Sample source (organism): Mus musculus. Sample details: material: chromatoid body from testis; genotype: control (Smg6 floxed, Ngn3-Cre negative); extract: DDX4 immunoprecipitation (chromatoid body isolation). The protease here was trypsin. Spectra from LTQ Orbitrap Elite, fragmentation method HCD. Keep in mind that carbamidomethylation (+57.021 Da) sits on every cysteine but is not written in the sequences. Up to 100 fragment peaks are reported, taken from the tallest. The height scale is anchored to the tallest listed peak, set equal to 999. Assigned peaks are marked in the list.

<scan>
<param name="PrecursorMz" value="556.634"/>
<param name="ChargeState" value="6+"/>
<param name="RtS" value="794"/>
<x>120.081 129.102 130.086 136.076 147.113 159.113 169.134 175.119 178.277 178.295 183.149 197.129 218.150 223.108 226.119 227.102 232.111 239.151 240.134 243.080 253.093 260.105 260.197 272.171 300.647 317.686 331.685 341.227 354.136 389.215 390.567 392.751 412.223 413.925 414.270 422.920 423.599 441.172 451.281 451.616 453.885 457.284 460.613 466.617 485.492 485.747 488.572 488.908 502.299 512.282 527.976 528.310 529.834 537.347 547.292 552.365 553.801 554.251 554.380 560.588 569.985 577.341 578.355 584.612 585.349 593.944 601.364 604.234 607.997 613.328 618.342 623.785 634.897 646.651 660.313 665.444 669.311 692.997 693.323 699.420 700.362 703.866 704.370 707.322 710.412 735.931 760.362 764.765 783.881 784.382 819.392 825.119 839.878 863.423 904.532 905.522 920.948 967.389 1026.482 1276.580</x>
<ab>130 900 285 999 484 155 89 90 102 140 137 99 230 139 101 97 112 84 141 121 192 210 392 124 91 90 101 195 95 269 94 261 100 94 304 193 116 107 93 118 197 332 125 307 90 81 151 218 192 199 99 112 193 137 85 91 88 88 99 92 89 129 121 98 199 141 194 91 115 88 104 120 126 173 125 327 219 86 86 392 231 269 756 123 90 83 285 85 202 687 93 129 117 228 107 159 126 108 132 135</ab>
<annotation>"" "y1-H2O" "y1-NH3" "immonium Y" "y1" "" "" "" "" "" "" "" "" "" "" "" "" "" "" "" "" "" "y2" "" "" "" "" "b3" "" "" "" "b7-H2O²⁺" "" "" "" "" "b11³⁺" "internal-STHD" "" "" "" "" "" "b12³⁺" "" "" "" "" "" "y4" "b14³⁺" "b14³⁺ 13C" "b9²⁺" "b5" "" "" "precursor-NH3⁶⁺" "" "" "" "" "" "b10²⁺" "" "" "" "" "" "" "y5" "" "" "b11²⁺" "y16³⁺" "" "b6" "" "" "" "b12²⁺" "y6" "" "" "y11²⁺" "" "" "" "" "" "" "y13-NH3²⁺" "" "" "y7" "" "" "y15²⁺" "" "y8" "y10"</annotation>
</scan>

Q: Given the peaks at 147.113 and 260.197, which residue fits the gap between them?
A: The residue matching the gap of 113.084 is leucine or isoleucine (L/I), residue mass 113.084.

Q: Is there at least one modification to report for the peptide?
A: Nope.

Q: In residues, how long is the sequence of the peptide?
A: 28 residues long.

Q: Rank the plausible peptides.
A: LARPVKHQKPLEPSVQLHSYYYSTHDLK
ID confidence: 99%

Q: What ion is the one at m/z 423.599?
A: The peak at m/z 423.599 is b11³⁺: the first 11 residues (LARPVKHQKPL), charge 3+.

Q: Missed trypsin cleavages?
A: Missed after K6; count 1.

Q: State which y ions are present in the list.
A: y1, y2, y4, y5, y6, y7, y8, y10, y11, y15 and y16.